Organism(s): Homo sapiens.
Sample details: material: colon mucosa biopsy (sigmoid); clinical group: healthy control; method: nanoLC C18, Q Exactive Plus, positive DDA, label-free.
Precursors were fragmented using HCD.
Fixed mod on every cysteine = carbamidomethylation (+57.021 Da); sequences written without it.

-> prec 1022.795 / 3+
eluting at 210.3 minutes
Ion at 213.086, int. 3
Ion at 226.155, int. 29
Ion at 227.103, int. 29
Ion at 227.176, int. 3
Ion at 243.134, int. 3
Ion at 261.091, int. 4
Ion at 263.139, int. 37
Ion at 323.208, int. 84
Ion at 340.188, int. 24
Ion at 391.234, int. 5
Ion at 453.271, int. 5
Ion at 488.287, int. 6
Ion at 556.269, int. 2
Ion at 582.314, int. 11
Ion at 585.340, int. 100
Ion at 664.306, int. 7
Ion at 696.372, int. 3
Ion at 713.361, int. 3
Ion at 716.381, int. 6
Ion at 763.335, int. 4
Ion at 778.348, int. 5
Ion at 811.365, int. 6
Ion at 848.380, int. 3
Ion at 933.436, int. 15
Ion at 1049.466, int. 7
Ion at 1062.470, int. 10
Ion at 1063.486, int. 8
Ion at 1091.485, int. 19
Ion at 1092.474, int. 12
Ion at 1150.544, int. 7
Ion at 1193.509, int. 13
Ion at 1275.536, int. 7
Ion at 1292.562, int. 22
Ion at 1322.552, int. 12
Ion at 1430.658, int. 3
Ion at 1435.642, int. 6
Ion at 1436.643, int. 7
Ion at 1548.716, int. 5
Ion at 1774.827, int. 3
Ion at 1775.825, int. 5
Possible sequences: {"NSPDTNKYEGWPELLEMEGCMPPKPF": "99%"}
Modified residues: only the fixed ones | Elemental formula: C136H200N32O43S3 | Calculated mass: 3065.3609 Da | Matched intensity: 86% | Organism: Homo sapiens | Order not fixed by the main ion series: N1-E9, G10-W11, P12-E13, G19-C20, P25-F26
What each peak is: 263.139 [y2 +PF]; 391.234 [y3 +K]; 488.287 [y4 +P]; 585.340 [y5 +P]; 716.381 [y6 +M]; 933.436 [y8 +GC]; 1062.470 [y9 +E]; 1193.509 [y10 +M]; 1322.552 [y11 +E]; 1435.642 [y12 +L]; 1548.716 [y13 +L]; 1774.827 [y15 +PE]; 1049.466 [b9]; 1292.562 [b11 +GW]; 1275.536 [b11-NH3]; 213.086 [int. PD]; 226.155 [int. PK]; 227.103 [int. PE]; 227.176 [int. LL]; 243.134 [int. EL]; 261.091 [int. EM]; 323.208 [int. PPK]; 340.188 [int. PEL]; 453.271 [int. PELL]; 556.269 [int. PDTNK]; 582.314 [int. PELLE]; 1436.643 [y12 13C]; 1775.825 [y15 13C]